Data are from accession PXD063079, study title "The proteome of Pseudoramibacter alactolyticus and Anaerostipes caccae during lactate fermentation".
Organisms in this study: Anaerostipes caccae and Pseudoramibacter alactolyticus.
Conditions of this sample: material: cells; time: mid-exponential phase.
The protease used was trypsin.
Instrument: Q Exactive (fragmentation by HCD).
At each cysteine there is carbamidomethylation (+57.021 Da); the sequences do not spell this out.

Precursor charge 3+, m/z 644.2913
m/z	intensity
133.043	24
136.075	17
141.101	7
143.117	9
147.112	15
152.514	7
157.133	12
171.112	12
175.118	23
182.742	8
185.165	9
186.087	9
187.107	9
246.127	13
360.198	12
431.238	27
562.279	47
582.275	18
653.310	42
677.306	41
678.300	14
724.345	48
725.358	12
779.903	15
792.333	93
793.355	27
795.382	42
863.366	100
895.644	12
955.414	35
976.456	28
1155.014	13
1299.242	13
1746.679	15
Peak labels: 175.118 -> y1 +R; 360.198 -> y3 +NA; 431.238 -> y4 +A; 562.279 -> y5 +M; 677.306 -> y6 +D; 792.333 -> y7 +D; 863.366 -> y8 +A; 976.456 -> y9 +L; 582.275 -> b5; 653.310 -> b6 +A; 724.345 -> b7 +A; 795.382 -> b8 +A; 955.414 -> b9 +C; 186.087 -> internal-AN; 133.043 -> immonium C(cam)
Plausible peptides: {"AMHELAAACLADDMANAR": "near certain"}
Monoisotopic mass: 1929.8495 Da
Error: +1.3 ppm
Matched intensity: 71%
Protein: 4-hydroxy-tetrahydrodipicolinate synthase (dapA, E6MK28)
Residues: 217-234
Observed mass: 1929.852 Da